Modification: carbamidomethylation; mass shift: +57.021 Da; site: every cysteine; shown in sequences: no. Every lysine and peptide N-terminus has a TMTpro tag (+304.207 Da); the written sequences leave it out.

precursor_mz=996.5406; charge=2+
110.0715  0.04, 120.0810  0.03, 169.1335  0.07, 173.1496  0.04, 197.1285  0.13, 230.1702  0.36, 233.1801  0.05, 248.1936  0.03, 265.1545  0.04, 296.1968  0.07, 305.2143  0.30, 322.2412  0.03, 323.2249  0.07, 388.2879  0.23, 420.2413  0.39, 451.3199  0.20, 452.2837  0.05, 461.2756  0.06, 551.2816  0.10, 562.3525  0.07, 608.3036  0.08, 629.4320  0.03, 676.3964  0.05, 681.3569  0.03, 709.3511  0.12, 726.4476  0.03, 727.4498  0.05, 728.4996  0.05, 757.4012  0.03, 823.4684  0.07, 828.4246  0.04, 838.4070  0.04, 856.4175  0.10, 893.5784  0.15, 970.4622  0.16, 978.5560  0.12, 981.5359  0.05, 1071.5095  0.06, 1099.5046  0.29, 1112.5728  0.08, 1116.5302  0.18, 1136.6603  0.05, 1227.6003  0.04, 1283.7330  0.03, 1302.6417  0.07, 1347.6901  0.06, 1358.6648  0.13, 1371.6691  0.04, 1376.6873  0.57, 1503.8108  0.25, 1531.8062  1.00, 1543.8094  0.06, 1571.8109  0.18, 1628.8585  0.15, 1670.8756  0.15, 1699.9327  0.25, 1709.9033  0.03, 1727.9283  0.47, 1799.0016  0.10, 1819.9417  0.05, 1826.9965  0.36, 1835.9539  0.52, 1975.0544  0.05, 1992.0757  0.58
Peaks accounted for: {"imm F": 120.0810, "y2": 265.1545, "internal PVV": 296.1968, "cleaved tag": 305.2143, "b1": 420.2413, "y4": 461.2756, "b2": 551.2816, "b3": 608.3036, "internal KPV": 629.4320, "internal NEK": 676.3964, "a4": 681.3569, "b4": 709.3511, "internal KPVV": 728.4996, "b8-H2O^2": 757.4012, "internal FNEK": 823.4684, "a5": 828.4246, "b5-H2O": 838.4070, "b5": 856.4175, "y5": 893.5784, "b6": 970.4622, "a7": 1071.5095, "b7": 1099.5046, "y7": 1136.6603, "y8": 1283.7330, "a8": 1503.8108, "b8": 1531.8062, "b9": 1628.8585, "a10": 1699.9327, "b10-H2O": 1709.9033, "b10": 1727.9283, "a11": 1799.0016, "b11": 1826.9965, "parent": 1992.0757}
Candidate: DMGTFNEKPVVF (confidence 0.99)
Modified residues: only the fixed ones | Calculated mass: 1991.0683 Da | Matched intensity: 59% | Protein: NADP-dependent malic enzyme, mitochondrial-like (LOC103054707, A0A9F2RE26) | Termini: one end was not made by the enzyme | Order not fixed by the main ion series: none

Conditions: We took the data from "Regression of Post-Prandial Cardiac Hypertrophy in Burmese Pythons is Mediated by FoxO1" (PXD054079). Taxon: Python bivittatus. Sample details: material: heart ventricle tissue; mixed: pooled feeding timepoints (TMT multiplex). Digest: trypsin. What were the spectra measured on? Q Exactive HF-X. Fragment m/z values are singly charged equivalents where a charge could be assigned, and as recorded otherwise.